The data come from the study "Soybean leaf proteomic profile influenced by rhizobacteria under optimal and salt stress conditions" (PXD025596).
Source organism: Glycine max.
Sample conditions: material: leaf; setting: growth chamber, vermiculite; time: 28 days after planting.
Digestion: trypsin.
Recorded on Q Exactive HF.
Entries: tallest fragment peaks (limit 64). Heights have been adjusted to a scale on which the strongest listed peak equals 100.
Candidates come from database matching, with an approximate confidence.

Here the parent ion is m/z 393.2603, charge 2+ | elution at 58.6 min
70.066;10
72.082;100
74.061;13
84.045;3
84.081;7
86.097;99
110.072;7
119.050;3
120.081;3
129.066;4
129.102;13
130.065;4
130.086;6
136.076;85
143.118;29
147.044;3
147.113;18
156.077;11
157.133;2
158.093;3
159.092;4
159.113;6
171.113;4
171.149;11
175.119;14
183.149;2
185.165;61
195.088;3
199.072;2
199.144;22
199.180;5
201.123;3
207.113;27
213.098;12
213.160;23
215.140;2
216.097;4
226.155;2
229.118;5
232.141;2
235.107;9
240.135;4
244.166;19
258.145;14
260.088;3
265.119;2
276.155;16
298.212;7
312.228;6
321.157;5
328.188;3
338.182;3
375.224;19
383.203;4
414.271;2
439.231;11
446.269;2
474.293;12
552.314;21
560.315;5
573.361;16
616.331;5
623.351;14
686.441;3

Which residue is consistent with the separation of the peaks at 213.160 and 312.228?
Gap: 99.068 | Match: valine (V) | Residue mass: 99.068

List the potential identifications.
VLVVVEK
Certainty: 0.99
Other possibilities: none close

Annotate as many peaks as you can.
147.113 y1, 276.155 y2, 375.224 y3, 474.293 y4, 573.361 y5, 686.441 y6, 213.160 b2, 312.228 b3, 129.102 y1-H2O, 130.086 y1-NH3, 258.145 y2-H2O, 185.165 a2, 171.149 int(VV-CO), 199.144 int(VV), 201.123 int(VE-CO), 229.118 int(VE), 298.212 int(VVV), 328.188 int(VVE), 72.082 immonium V, 84.045 immonium E-H2O, 84.081 immonium K-NH3, 86.097 immonium L/I